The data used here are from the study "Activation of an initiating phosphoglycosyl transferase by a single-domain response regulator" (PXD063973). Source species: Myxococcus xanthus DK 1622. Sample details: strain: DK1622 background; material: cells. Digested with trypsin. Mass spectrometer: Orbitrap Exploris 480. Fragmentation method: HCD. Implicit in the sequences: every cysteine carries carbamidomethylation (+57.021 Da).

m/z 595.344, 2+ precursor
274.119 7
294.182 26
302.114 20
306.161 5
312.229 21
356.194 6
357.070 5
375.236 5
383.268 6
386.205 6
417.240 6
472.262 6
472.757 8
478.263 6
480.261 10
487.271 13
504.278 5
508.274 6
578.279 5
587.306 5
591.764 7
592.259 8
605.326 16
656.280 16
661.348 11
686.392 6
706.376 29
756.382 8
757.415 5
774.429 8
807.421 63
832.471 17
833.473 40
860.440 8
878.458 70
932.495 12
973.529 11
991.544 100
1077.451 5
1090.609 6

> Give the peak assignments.
b3+ = 312.229; y3+ = 375.236; b4+ = 383.268; y9-H2O++ = 487.271; y4+ = 504.278; y5+ = 605.326; y6+ = 706.376; y7+ = 807.421; y8-H2O+ = 860.440; y8+ = 878.458; y9-H2O+ = 973.529; y9+ = 991.544; y10+ = 1090.609

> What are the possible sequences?
1. VVLATTTELSR, 99%

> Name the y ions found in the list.
y3, y4, y5, y6, y7, y8, y9 and y10.

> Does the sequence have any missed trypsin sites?
No.

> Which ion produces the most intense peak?
The identity of the m/z 991.544 peak is y9+: the last 9 residues (LATTTELSR), charge 1+.